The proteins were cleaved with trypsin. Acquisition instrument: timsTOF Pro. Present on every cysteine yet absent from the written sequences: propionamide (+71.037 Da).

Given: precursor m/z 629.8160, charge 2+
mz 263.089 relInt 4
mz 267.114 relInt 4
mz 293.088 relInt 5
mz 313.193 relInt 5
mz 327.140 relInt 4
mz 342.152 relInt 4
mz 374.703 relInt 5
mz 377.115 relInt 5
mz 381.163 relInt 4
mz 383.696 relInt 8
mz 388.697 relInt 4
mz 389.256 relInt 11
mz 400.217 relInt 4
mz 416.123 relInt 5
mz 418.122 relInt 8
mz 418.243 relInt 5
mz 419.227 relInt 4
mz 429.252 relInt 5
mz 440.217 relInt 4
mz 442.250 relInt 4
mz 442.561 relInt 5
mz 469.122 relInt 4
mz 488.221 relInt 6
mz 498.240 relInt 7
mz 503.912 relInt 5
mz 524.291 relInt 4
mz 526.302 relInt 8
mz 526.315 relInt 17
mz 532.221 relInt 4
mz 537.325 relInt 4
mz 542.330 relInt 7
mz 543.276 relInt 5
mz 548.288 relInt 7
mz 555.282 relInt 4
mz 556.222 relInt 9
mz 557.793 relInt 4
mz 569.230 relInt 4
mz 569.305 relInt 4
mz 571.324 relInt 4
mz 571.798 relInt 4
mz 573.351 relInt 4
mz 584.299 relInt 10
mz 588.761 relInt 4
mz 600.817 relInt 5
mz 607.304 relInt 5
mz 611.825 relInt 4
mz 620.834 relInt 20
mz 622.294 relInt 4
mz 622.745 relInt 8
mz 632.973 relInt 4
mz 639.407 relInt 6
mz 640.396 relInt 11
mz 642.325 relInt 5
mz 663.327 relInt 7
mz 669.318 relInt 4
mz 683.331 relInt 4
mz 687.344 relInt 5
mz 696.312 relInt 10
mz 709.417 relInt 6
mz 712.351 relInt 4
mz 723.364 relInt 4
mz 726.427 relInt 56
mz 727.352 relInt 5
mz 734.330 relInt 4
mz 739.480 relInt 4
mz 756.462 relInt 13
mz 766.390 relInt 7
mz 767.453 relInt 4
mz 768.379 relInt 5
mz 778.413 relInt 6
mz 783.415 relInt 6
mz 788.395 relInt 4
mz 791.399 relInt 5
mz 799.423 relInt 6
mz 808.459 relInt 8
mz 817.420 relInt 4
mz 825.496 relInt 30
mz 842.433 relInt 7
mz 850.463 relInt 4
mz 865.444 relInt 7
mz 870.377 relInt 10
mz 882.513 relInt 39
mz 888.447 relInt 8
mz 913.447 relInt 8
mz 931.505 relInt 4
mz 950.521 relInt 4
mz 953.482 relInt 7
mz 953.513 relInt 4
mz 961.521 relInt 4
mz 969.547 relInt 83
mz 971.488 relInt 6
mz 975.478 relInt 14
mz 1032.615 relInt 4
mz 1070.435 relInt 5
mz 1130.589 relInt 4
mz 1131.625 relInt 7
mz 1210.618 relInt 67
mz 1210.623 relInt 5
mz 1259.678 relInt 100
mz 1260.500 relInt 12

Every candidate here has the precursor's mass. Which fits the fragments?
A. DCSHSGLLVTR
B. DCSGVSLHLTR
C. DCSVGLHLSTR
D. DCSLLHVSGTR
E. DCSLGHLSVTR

DCSGVSLHLTR (B). Matched b and y ions per candidate: 3 for A, 8 for B, 4 for C, 3 for D and 3 for E.

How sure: almost certain
Assigned peaks: [(969.55, "y9"), (726.43, "y6"), (882.51, "y8"), (825.50, "y7"), (526.32, "y4"), (389.26, "y3"), (870.38, "b8"), (808.46, "y7-NH3"), (377.12, "b3"), (416.12, "b4-H2O")]